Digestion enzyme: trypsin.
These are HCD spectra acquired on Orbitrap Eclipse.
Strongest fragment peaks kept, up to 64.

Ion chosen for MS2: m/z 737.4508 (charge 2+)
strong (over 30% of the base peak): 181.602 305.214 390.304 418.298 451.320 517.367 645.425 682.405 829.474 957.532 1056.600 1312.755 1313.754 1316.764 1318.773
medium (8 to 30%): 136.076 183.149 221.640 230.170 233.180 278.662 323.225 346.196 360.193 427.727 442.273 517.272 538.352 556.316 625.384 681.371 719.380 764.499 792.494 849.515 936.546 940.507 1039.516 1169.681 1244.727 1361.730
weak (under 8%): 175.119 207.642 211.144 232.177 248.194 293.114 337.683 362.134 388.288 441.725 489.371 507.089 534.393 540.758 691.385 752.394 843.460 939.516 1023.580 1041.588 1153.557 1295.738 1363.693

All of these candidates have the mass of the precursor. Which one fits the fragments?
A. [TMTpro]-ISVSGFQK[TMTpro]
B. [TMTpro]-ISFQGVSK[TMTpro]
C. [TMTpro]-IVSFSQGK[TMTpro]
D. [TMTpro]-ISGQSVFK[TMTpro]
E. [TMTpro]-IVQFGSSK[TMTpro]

[TMTpro]-IVQFGSSK[TMTpro], option E. Counting the matched b and y ions gives 4 for A, 6 for B, 6 for C, 4 for D and 14 for E.

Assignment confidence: secure, 99%
Ions assigned:
305.214	tag ion
390.304	a(1)+
418.298	b(1)+
451.320	y(1)+
489.371	a(2)+
517.367	b(2)+
538.352	y(2)+
625.384	y(3)+
645.425	b(3)+
682.405	y(4)+
764.499	a(4)+
792.494	b(4)+
829.474	y(5)+
849.515	b(5)+
936.546	b(6)+
939.516	y(6)-H2O+
940.507	y(6)-NH3+
957.532	y(6)+
1023.580	b(7)+
1056.600	y(7)+